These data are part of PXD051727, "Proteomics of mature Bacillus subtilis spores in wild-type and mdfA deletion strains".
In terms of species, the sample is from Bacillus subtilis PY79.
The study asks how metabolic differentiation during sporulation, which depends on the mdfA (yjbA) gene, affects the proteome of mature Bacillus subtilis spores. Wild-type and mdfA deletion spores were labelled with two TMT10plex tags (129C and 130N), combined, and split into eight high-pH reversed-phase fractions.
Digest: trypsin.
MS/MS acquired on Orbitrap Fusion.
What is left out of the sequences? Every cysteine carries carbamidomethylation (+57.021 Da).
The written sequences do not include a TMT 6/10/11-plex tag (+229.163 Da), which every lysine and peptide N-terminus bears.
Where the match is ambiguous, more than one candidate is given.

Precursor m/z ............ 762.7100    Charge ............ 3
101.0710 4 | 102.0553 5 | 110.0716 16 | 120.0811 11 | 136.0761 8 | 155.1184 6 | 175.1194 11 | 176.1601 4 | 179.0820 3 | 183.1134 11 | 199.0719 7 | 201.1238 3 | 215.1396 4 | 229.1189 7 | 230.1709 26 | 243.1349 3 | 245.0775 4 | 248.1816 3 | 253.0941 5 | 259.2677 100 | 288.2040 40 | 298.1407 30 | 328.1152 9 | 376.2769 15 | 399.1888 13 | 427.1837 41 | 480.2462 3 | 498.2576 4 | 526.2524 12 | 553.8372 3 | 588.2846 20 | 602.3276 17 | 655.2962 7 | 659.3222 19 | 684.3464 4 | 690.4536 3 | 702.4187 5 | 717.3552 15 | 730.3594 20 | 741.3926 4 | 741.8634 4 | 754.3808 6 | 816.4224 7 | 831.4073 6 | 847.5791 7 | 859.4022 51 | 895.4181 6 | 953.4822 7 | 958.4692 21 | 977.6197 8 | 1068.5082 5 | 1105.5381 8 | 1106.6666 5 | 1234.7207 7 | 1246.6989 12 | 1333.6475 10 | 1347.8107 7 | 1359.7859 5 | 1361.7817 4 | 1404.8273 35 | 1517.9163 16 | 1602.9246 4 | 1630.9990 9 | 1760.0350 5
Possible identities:
  ENDAAEVFIDHVDQADIR [firm]
Modified residues: only the fixed ones
Elemental formula: C95[13C]4H153N26[15N]O35
Theoretical neutral mass: 2285.1127 Da
Precursor error: -2.0 ppm
Intensity explained: 41%
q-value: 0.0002
Protein: Uncharacterized protein YhcB (yhcB, P54586)
Residues: 27-44
Neutral mass: 2285.108 Da
Explained peaks:
immonium Q: 101.0710
immonium E: 102.0553
immonium H: 110.0716
immonium F: 120.0811
y1: 175.1194
whole tag: 230.1709
y2: 288.2040
b3: 588.2846
y5: 602.3276
b4: 659.3222
y6: 717.3552
b5: 730.3594
y7: 816.4224
a6: 831.4073
b6: 859.4022
y8: 953.4822
b7: 958.4692
y9: 1068.5082
b8: 1105.5381
b10: 1333.6475